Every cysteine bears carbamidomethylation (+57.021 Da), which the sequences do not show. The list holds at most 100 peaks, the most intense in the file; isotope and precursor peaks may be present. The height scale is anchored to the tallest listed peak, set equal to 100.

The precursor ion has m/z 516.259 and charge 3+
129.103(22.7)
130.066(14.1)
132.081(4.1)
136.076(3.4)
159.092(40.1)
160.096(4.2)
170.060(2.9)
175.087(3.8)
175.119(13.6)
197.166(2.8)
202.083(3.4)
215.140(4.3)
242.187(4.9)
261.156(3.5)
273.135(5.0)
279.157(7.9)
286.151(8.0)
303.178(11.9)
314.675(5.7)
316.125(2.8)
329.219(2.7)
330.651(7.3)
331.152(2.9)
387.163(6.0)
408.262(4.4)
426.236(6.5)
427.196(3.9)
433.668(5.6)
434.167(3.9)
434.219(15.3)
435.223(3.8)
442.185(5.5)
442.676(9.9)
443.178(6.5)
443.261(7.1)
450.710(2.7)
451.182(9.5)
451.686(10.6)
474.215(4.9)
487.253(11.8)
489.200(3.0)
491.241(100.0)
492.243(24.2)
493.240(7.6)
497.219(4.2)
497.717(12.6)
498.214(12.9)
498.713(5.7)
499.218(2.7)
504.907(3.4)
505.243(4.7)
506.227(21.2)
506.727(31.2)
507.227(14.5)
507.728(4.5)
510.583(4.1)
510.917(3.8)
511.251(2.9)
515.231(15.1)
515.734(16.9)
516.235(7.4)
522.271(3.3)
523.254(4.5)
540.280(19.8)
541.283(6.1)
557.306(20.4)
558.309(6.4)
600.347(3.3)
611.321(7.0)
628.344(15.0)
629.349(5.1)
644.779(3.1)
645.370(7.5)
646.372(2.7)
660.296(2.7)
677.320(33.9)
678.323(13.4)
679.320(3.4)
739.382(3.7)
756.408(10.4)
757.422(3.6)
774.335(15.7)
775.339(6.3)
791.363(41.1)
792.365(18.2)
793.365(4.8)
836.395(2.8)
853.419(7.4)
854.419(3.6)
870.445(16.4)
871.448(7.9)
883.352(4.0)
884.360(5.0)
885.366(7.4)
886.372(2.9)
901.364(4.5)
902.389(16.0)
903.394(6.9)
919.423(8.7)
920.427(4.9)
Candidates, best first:
1. KLSNNAQNWGMQR (prob. 0.99)
PTMs: none
Molecular formula: C64H103N23O20S
Observed mass: 1545.755 Da
Ion assignments: 175.119 [y1]; 303.178 [y2]; 434.219 [y3]; 491.241 [y4]; 677.320 [y5]; 791.363 [y6]; 919.423 [y7]; 242.187 [b2]; 329.219 [b3]; 443.261 [b4]; 557.306 [b5]; 279.157 [b5^2]; 628.344 [b6]; 314.675 [b6^2]; 756.408 [b7]; 870.445 [b8]; 286.151 [y2-NH3]; 474.215 [y4-NH3]; 660.296 [y5-NH3]; 330.651 [y5-NH3^2]; 774.335 [y6-NH3]; 902.389 [y7-NH3]; 644.779 [y11-NH3^2]; 426.236 [b4-NH3]; 540.280 [b5-NH3]; 611.321 [b6-NH3]; 739.382 [b7-NH3]; 853.419 [b8-NH3]; 600.347 [a6]; 510.583 [prec-NH3^3]; 202.083 [int SN]; 316.125 [int SNN]; 387.163 [int SNNA]; 159.092 [imm(W)]; 160.096 [imm(W) isotope]; 331.152 [y5-NH3^2 isotope]; 435.223 [y3 isotope]; 492.243 [y4 isotope]; 510.917 [prec-NH3^3 isotope]; 511.251 [prec-NH3^3 2nd isotope]; 541.283 [b5-NH3 isotope]; 558.309 [b5 isotope]; 629.349 [b6 isotope]; 678.323 [y5 isotope]; 775.339 [y6-NH3 isotope]; 792.365 [y6 isotope]; 793.365 [y6 2nd isotope]; 854.419 [b8-NH3 isotope]; 871.448 [b8 isotope]; 903.394 [y7-NH3 isotope]; 920.427 [y7 isotope]

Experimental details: The biological material was derived from Homo sapiens. Dissociation method: HCD.